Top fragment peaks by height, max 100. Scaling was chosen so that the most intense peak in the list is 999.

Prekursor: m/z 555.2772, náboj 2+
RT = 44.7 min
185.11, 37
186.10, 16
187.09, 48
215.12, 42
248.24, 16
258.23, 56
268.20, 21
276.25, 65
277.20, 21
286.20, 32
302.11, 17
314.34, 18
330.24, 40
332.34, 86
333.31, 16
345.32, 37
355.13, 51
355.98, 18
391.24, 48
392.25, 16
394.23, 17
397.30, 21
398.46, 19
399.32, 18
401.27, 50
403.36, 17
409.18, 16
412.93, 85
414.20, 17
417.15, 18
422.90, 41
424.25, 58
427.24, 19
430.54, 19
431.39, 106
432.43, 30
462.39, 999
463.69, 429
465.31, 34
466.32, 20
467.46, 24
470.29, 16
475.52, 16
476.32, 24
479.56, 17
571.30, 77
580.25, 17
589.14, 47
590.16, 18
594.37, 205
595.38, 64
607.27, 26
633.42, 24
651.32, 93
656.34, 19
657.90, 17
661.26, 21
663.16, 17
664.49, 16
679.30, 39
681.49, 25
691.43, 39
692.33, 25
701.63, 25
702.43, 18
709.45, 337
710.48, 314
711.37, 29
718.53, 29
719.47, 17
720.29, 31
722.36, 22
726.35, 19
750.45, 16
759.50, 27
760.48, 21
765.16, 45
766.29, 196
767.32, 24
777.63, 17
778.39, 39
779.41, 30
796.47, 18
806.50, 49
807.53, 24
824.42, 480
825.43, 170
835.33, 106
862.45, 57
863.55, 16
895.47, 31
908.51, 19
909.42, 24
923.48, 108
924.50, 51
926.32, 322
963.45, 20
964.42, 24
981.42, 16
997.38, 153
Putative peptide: ADVDDYVK[Carbamidomethyl]K
Reliability: 90%
Competing matches: none
Mods: carbamidomethylation on K8; Formula: C48H76N12O18; Error: -0.2 ppm; Explained intensity: 49%; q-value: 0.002; Measured neutral mass: 1108.540 Da; Stretches of unproven order: A1-D2
Peak annotations:
mz,ion
187.09,b2
258.23,a3
268.20,b3-H2O
286.20,b3
332.34,y2
401.27,b4
412.93,y6²⁺
431.39,y3
432.43,y3 13C
462.39,y7²⁺
594.37,y4
595.38,y4 13C
651.32,a6
661.26,b6-H2O
679.30,b6
691.43,y5-H2O
709.45,y5
778.39,b7
806.50,y6-H2O
824.42,y6
825.43,y6 13C
923.48,y7
924.50,y7 13C
963.45,b8

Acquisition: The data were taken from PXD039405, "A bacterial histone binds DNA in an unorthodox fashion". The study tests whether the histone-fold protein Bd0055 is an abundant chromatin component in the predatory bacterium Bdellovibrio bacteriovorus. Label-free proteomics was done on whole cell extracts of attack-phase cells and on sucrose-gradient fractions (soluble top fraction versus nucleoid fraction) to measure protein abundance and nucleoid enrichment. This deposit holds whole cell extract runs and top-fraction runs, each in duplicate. enzyme=trypsin. For these spectra the fragmentation method was CID. Fragments were measured at unit resolution, so match them within 0.5 m/z.